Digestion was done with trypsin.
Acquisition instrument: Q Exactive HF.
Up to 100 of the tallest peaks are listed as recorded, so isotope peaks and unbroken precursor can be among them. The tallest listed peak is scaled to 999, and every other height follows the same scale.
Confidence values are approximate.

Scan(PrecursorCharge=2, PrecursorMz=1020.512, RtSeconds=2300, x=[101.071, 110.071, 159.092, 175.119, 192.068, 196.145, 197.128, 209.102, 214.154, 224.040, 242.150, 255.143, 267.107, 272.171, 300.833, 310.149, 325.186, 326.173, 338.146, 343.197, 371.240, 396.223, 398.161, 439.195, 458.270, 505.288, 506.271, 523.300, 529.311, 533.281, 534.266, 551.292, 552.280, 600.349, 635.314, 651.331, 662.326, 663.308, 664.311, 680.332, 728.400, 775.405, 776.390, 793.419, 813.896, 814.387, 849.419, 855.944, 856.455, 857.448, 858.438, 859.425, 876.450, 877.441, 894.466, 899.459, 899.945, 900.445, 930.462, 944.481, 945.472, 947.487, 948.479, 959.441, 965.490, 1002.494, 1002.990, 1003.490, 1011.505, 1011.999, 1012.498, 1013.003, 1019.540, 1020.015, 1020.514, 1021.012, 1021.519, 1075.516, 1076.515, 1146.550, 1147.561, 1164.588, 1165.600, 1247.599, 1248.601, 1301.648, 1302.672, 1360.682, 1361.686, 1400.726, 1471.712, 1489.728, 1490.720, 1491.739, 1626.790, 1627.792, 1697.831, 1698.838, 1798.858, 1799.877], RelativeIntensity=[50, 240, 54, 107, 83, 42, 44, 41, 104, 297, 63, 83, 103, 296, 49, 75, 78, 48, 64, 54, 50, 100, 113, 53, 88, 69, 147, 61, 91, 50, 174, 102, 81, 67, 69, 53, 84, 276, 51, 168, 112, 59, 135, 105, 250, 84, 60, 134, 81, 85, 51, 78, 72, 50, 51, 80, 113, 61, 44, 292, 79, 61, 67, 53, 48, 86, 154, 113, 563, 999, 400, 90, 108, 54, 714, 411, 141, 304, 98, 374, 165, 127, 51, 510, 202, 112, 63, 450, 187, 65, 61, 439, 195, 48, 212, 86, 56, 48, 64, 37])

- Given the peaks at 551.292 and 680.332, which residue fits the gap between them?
  The two peaks differ by 129.040; this matches glutamate (E), residue mass 129.043.

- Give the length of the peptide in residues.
  19 residues long.

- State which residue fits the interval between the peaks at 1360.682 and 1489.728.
  The spacing comes out at 129.046. That corresponds to glutamate (E), residue mass 129.043.

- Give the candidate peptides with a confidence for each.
  QITAHELTAMSEQAASVPR
Reliability: 0.99

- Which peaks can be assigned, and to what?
  m/z 175.12: y1+
m/z 272.17: y2+
m/z 371.24: y3+
m/z 458.27: y4+
m/z 529.31: y5+
m/z 600.35: y6+
m/z 728.40: y7+
m/z 857.45: y8+
m/z 944.48: y9+
m/z 1075.52: y10+
m/z 1146.55: y11+
m/z 1247.60: y12+
m/z 1360.68: y13+
m/z 1489.73: y14+
m/z 1626.79: y15+
m/z 813.90: y15++
m/z 1697.83: y16+
m/z 849.42: y16++
m/z 1798.86: y17+
m/z 899.95: y17++
m/z 242.15: b2+
m/z 343.20: b3+
m/z 551.29: b5+
m/z 680.33: b6+
m/z 793.42: b7+
m/z 894.47: b8+
m/z 965.49: b9+
m/z 255.14: y2-NH3+
m/z 1471.71: y14-H2O+
m/z 325.19: b3-H2O+
m/z 326.17: b3-NH3+
m/z 396.22: b4-H2O+
m/z 533.28: b5-H2O+
m/z 534.27: b5-NH3+
m/z 662.33: b6-H2O+
m/z 663.31: b6-NH3+
m/z 775.41: b7-H2O+
m/z 776.39: b7-NH3+
m/z 876.45: b8-H2O+
m/z 877.44: b8-NH3+
m/z 947.49: b9-H2O+
m/z 948.48: b9-NH3+
m/z 101.07: a1+
m/z 214.15: a2+
m/z 523.30: a5+
m/z 1011.51: parent-H2O++
m/z 1012.00: parent-NH3++
m/z 1020.51: parent++
m/z 197.13: internal VP
m/z 209.10: internal AH
m/z 267.11: internal HE
m/z 310.15: internal TAH
m/z 338.15: internal AHE
m/z 439.20: internal TAHE
m/z 110.07: immonium H
m/z 664.31: b6-NH3+ iso1
m/z 900.45: y17++ iso1
m/z 1012.50: parent-NH3++ iso1
m/z 1013.00: parent-NH3++ iso2
m/z 1021.01: parent++ iso1
m/z 1021.52: parent++ iso2
m/z 1076.52: y10+ iso1
m/z 1147.56: y11+ iso1
m/z 1248.60: y12+ iso1
m/z 1361.69: y13+ iso1
m/z 1490.72: y14+ iso1
m/z 1627.79: y15+ iso1
m/z 1698.84: y16+ iso1
m/z 1799.88: y17+ iso1

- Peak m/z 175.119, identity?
  m/z 175.119 is assigned as y1+, that is, the last residue (R), charge 1+.

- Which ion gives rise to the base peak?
  You are looking at parent-NH3++ at m/z 1011.999, which corresponds to the whole peptide after loss of ammonia.